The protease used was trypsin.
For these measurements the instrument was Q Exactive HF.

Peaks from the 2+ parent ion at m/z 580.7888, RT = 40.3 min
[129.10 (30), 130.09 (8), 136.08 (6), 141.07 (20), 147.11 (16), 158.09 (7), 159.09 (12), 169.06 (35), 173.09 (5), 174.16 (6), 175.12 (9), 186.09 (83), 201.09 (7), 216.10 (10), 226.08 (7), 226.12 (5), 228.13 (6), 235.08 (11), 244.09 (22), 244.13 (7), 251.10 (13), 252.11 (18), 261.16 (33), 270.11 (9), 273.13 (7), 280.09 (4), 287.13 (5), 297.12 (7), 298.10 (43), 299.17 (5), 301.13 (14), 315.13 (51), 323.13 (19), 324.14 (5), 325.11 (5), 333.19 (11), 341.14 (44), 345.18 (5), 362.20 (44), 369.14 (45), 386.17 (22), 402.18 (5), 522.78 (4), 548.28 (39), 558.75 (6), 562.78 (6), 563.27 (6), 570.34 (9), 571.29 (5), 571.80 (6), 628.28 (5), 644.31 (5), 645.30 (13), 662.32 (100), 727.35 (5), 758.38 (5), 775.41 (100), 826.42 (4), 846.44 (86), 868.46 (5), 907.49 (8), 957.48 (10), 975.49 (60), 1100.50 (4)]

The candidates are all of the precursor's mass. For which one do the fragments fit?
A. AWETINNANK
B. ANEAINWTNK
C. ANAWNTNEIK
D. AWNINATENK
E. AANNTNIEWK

Best fit: B
Matched b and y fragment ions: 2 for A, 11 for B, 3 for C, 2 for D and 2 for E.

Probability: 0.99
Assignments: 662.32 y5; 775.41 y6; 846.44 y7; 186.09 b2; 975.49 y8; 315.13 b3; 369.14 b4-17; 362.20 y3; 298.10 b3-17; 548.28 y4; 169.06 b2-17; 261.16 y2; 129.10 y1-18; 386.17 b4; 244.09 internal-NE; 147.11 y1; 301.13 internal-NW; 645.30 y5-17; 159.09 immonium W; 957.48 y8-18; 216.10 internal-TN; 130.09 y1-17; 158.09 a2; 273.13 internal-NW-28; 226.08 internal-NE-18; 201.09 internal-EA; 297.12 b3-18; 244.13 y2-17; 228.13 internal-IN; 345.18 y3-17; 173.09 internal-EA-28; 758.38 y6-17; 402.18 internal-NWT; 299.17 internal-AIN; 287.13 a3; 644.31 y5-18